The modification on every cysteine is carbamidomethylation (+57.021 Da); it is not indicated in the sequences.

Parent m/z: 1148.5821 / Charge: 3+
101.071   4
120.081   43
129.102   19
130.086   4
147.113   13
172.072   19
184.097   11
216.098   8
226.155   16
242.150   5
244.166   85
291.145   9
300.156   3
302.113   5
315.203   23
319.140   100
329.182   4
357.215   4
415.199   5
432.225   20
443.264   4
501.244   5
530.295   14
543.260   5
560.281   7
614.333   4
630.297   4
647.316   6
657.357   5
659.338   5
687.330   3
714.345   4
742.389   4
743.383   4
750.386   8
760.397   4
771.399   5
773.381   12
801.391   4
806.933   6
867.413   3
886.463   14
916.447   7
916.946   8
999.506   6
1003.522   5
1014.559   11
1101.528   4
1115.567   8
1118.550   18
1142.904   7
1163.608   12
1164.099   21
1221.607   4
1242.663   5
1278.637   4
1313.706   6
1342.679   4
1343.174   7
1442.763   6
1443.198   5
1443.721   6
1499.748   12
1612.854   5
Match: NGFIQSLKDDPSQSTNVLGEAK[+100.0160]KLNESQAPK, high, 95%
Modified residues: succinylation on K22; Theoretical neutral mass: 3442.7216 Da; Protein match: Immunoglobulin G-binding protein A (spa, P38507); Location: 123-153
Explained peaks: 147.113 y1 | 244.166 y2 | 315.203 y3 | 443.264 y4 | 530.295 y5 | 659.338 y6 | 773.381 y7 | 886.463 y8 | 1014.559 y9 | 1242.663 y10 | 1313.706 y11 | 657.357 y11^2+ | 1442.763 y12 | 750.386 y13^2+ | 1612.854 y14 | 806.933 y14^2+ | 1163.608 y21^2+ | 1278.637 y23^2+ | 1342.679 y24^2+ | 172.072 b2 | 319.140 b3 | 432.225 b4 | 560.281 b5 | 647.316 b6 | 760.397 b7 | 1003.522 b9 | 1118.550 b10 | 916.447 b17^2+ | 1101.528 b21^2+ | 129.102 y1-18 | 130.086 y1-17 | 226.155 y2-18 | 302.113 b3-17 | 415.199 b4-17 | 543.260 b5-17 | 630.297 b6-17 | 742.389 b7-18 | 291.145 a3 | 1142.904 prec-17^3+ | 216.098 int. QS | 242.150 int. IQ | 300.156 int. AK[+100.0160] | 329.182 int. IQS | 357.215 int. K[+100.0160]K | 101.071 imm. Q | 120.081 imm. F | 916.946 b17^2+ isotope | 1343.174 y24^2+ isotope

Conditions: The sample was taken from Mus musculus. Sample conditions: strain: C57BL/6; material: brain tissue; treatment: sham (saline injection); time: 3 days after surgery; extract: succinyllysine-enriched peptides. The peptides result from digestion with trypsin. Spectra were recorded on Q Exactive HF using HCD fragmentation.